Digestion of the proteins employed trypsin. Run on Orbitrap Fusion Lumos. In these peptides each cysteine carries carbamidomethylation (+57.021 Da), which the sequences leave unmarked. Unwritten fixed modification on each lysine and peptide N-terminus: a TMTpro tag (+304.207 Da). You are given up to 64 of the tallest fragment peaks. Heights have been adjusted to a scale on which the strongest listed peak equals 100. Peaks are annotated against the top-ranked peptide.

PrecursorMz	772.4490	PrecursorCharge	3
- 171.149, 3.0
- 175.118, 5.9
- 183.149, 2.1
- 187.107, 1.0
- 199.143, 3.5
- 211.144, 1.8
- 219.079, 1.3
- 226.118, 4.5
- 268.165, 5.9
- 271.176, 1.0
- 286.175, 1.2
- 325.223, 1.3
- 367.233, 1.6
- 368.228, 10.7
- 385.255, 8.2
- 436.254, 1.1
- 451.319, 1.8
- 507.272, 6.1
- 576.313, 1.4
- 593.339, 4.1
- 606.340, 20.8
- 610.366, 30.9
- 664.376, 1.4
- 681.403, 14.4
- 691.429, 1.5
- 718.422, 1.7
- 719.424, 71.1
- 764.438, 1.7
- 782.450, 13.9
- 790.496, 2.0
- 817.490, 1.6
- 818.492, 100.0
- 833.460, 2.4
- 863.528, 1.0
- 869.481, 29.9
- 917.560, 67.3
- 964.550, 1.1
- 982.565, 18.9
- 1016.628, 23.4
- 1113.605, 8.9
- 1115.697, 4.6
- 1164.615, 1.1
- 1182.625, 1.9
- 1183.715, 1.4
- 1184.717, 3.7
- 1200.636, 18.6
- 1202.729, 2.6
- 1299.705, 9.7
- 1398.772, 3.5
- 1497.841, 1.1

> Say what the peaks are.
171.15	internal VV-CO
175.12	y1
183.15	internal PI-CO
187.11	internal VS
199.14	internal VV
211.14	internal PI
219.08	internal SM
226.12	internal PQ
268.17	internal VVS-H2O
271.18	y2-NH3
286.18	internal VVS
368.23	y3-NH3
385.26	y3
436.25	internal PQPI
507.27	b2
593.34	y5-NH3
606.34	b3
610.37	y5
664.38	y6-NH3
681.40	y6
691.43	a4
719.42	b4
764.44	y7-H2O
782.45	y7
790.50	a5
818.49	b5
869.48	y8
917.56	b6
964.55	y9-H2O
982.57	y9
1016.63	b7
1113.61	y10
1115.70	b8
1182.63	y11-H2O
1184.72	b9-H2O
1200.64	y11
1202.73	b9
1299.71	y12
1398.77	y13
1497.84	y14

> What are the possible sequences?
  SDVLVVVVSMLSTAPQPIR, 99%

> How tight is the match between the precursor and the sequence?
Taking 772.4491 as the calculated m/z, the error equals -0.1 ppm.

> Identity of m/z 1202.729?
That peak, m/z 1202.729, is b9: the first 9 residues (SDVLVVVVS), charge 1+.